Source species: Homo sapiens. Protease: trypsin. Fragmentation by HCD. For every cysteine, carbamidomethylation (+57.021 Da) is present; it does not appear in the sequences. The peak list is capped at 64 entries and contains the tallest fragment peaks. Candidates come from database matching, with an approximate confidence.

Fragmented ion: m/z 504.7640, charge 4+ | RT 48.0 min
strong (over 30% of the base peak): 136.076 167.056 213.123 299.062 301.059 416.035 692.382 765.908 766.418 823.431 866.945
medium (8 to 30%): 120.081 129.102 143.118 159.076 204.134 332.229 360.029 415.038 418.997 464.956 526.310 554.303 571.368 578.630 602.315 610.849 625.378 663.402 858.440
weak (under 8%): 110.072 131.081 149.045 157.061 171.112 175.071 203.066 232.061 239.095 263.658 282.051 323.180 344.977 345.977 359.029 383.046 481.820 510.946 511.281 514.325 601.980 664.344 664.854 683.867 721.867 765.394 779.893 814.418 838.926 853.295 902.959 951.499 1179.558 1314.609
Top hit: (ac)-AVASDFYLRYYVGHKGK
Certainty: confident
Modifications: acetylation on the N-terminus
Molecular formula: C95H138N24O25
Theoretical neutral mass: 2015.0265 Da
Precursor error: +0.2 ppm
Share of listed intensity explained: 51%
Source protein: Protein mago nashi homolog 2 (MAGOHB, Q96A72)
Taxon: Homo sapiens
Precursor neutral mass: 2015.027 Da
Stretches of unproven order: A1-V2, G13-H14, G16-K17
Peak annotations: 110.072 immonium H; 120.081 immonium F; 129.102 y1-H2O; 131.081 AS-CO internal; 136.076 immonium Y; 143.118 VA-CO internal; 159.076 AS internal; 171.112 VA internal; 175.071 SD-CO internal; 203.066 SD internal; 204.134 y2; 213.123 b2; 263.658 y5²⁺; 323.180 GHK internal; 332.229 y3; 510.946 y12³⁺; 511.281 y12³⁺ 13C; 526.310 y5; 554.303 y9²⁺; 601.980 y15³⁺; 610.849 y10²⁺; 625.378 y6; 683.867 y11-NH3²⁺; 692.382 y11²⁺; 765.908 y12²⁺; 814.418 y13-H2O²⁺; 823.431 y13²⁺; 858.440 y14-NH3²⁺; 866.945 y14²⁺; 951.499 y8